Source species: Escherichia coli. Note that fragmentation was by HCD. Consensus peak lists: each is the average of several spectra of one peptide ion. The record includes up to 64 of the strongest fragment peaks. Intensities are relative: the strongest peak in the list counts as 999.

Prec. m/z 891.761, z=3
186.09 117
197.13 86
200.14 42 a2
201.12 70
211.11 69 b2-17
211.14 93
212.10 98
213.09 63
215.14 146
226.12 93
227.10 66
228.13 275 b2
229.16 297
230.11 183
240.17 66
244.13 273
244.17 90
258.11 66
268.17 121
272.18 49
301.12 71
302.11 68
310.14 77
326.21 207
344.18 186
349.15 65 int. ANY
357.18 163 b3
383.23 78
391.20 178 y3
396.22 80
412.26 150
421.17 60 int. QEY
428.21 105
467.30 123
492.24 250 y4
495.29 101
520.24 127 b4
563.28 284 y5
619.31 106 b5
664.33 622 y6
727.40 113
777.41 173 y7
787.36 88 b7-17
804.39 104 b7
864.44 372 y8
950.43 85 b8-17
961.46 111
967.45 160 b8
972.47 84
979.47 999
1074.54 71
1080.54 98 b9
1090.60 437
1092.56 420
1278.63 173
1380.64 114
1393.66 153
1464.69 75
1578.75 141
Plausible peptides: {"VQEYVANYIN[Deamidated]ADWIESLTATSER": 0.99}
Modified residues: deamidation on N10 | Elemental formula: C118H177N29O42 | Monoisotopic mass: 2672.2606 Da | Backbone bonds with an ion: 13 of 22 | From protein: Phosphate acetyltransferase (pta, P0A9M8) | Species: Escherichia coli | Order taken from the database: V1-Q2, A6-N7, N10-E15, S21-R23